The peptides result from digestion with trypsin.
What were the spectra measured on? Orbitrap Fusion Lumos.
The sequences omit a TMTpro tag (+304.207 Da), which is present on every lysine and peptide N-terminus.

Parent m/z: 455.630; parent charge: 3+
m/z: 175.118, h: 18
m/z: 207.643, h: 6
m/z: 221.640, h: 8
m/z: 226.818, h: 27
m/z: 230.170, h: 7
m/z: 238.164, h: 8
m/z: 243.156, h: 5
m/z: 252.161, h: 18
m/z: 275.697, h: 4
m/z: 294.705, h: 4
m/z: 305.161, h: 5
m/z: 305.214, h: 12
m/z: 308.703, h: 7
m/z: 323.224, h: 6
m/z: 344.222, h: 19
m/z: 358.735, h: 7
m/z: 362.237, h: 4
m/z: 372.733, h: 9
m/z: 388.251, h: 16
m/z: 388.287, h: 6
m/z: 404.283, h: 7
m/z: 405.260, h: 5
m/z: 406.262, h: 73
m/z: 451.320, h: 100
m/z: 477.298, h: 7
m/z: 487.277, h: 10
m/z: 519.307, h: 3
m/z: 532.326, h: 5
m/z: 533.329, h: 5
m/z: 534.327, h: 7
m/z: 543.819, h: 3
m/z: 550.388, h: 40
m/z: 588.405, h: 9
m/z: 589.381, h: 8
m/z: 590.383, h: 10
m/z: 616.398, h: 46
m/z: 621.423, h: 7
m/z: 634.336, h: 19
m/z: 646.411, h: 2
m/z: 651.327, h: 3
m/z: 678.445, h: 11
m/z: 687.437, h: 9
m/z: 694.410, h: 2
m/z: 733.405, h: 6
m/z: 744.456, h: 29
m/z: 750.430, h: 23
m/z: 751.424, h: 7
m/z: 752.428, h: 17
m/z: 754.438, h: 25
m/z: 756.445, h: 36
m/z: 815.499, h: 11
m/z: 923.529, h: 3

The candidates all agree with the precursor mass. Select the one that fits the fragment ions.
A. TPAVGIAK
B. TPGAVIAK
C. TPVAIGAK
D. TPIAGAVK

Candidate D. Matched b and y ions: 2 for A, 2 for B, 2 for C and 10 for D.

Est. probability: 99%
Matched peaks: y2 2+ (275.697), cleaved tag (305.214), b1 (406.262), y1 (451.320), y2 (550.388), a3 (588.405), b3 (616.398), y3 (621.423), y4 (678.445), b4 (687.437), b5 (744.456), b6 (815.499)